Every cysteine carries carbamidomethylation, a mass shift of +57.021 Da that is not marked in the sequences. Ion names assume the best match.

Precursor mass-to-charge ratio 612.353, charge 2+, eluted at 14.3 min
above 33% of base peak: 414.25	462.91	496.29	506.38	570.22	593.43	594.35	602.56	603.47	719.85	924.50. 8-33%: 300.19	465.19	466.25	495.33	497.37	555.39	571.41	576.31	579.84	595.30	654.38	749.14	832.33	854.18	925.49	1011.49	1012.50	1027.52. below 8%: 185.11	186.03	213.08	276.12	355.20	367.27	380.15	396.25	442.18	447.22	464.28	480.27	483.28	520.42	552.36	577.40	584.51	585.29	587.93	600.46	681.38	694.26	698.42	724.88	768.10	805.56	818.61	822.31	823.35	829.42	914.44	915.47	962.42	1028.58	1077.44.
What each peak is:
  570.22 y5
  698.42 y6 +Q
  414.25 y7++ +E
  924.50 y8 +P
  462.91 y8++
  1011.49 y9 +S
  506.38 y9++
  213.08 b2 +LV
  300.19 b3 +S
  654.38 b6 +PEQ
  1077.44 b10
  552.36 y5-H2O
  681.38 y6-NH3
  185.11 a2
  571.41 y5 13C
  925.49 y8 13C
  1012.50 y9 13C
Leading candidate: LVSPEQPPKTK (very high)
Mods: none | Molecular formula: C55H94N14O17 | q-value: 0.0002 | Species: Rattus norvegicus | Observed mass: 1222.691 Da

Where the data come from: The biological material was derived from Rattus norvegicus. Conditions of this sample: strain: Brown Norway; material: retina. The protease used was trypsin. Recorded on LTQ Orbitrap Velos. Low-resolution MS/MS; allow 0.5 m/z on fragment masses.